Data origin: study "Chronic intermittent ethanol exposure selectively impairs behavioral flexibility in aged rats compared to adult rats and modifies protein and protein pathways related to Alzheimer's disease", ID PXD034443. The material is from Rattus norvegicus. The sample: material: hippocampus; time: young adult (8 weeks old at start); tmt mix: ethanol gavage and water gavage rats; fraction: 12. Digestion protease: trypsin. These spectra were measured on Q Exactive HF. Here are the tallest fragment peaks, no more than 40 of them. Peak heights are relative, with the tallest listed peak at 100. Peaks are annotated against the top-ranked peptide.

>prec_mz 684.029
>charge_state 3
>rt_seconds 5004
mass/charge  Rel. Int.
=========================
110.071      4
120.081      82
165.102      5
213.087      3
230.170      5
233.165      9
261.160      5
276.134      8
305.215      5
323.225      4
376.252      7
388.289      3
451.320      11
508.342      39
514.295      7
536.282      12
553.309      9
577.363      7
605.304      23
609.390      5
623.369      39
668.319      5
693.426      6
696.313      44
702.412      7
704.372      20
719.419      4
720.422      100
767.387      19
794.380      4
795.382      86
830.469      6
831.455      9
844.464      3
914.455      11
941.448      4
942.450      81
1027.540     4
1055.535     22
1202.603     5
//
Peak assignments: 451.320 y1; 508.342 y2; 623.369 y3; 720.422 y4; 376.252 b1; 536.282 b2; 696.313 b3; 795.382 b4; 942.450 b5; 1055.535 b6; 1202.603 b7; 702.412 y4-H2O; 831.455 y5-NH3; 668.319 a3; 767.387 a4; 914.455 a5; 1027.540 a6; 213.087 int(PN(deam)); 233.165 int(FI-CO); 261.160 int(FI); 276.134 int(FQ); 120.081 immonium F; 305.215 intact tag
Sequence: (tmtpro)-AC(cam)C(cam)VFIFQPN(deam)GK(tmtpro), 99%
Modified residues: a TMTpro tag on the N-terminus, carbamidomethylation on C2, carbamidomethylation on C3, deamidation on N10 and a TMTpro tag on K12
Molecular formula: C80[13C]14H146N18[15N]4O24S2
Share of listed intensity explained: 84%
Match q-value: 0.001
Source protein: Tripartite motif-containing protein 2 (Trim2, D3ZQG6)
Position in protein: 596-607